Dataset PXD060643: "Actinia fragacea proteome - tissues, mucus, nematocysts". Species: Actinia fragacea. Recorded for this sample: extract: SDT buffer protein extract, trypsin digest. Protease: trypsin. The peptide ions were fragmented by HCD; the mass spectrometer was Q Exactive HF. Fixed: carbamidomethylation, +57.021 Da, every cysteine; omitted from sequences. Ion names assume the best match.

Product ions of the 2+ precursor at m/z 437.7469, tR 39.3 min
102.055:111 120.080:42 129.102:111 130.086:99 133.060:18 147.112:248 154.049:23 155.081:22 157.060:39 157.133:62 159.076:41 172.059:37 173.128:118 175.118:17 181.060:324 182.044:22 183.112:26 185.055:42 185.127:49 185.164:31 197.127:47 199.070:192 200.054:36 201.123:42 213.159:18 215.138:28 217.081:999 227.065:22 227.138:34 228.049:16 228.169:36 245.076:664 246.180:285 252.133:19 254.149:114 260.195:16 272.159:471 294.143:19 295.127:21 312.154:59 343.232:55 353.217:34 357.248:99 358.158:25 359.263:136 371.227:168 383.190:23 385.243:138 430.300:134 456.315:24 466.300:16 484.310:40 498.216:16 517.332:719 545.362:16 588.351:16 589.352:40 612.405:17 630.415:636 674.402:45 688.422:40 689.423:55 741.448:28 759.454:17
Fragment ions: 147.112 -> y1 +K, 246.180 -> y2 +V, 359.263 -> y3 +L, 430.300 -> y4 +A, 517.332 -> y5 +S, 630.415 -> y6 +I, 759.454 -> y7 +E, 245.076 -> b2 +DE, 358.158 -> b3 +I, 129.102 -> y1-H2O, 130.086 -> y1-NH3, 228.169 -> y2-H2O, 612.405 -> y6-H2O, 741.448 -> y7-H2O, 371.227 -> y7-H2O++, 227.065 -> b2-H2O, 498.216 -> b5-H2O, 217.081 -> a2, 157.133 -> AL-CO internal, 159.076 -> SA internal, 173.128 -> IS-CO internal, 183.112 -> IS-H2O internal, 185.127 -> AL internal, 185.164 -> LV-CO internal, 201.123 -> IS internal, 213.159 -> LV internal, 254.149 -> ISA-H2O internal, 272.159 -> ISA internal, 385.243 -> ISAL internal, 102.055 -> immonium E
ID: DEISALVK, 99%
Modifications: none
Formula: C38H67N9O14
Monoisotopic mass: 873.4807 Da
Matched intensity: 78%
Cleavages seen: 7 of 7
Protein: Uncharacterized protein LOC116289442 (LOC116289442, A0A6P8H761)
Position in protein: 242-249
Measured neutral mass: 873.479 Da